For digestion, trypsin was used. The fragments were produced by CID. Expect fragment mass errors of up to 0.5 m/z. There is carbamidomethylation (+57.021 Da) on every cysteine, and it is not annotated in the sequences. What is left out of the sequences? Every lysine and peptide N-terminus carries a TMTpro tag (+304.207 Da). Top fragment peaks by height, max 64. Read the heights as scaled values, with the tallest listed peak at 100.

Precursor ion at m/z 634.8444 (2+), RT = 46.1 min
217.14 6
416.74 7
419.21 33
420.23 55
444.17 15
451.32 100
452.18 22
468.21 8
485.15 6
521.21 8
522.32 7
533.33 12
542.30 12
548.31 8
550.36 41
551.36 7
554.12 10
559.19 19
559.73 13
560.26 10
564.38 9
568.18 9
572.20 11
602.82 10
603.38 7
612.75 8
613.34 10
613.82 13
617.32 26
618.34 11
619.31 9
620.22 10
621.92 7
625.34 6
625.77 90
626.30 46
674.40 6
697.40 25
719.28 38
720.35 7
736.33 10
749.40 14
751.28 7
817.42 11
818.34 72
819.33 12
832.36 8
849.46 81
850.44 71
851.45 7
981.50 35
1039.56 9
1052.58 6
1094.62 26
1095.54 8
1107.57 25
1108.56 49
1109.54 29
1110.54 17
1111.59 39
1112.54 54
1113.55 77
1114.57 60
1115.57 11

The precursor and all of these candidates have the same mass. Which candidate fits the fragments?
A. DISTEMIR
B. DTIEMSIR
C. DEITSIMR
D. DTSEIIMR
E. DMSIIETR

The peptide is DISTEMIR (A).

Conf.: 0.99
Assigned peaks: y3 at 419.21, b1 at 420.23, b2 at 533.33, y4 at 548.31, b3-NH3 at 603.38, b3 at 620.22, parent-H2O^2 at 625.77, y6 at 736.33, y7 at 849.46, b6 at 981.50, b7 at 1094.62, b7 13C at 1095.54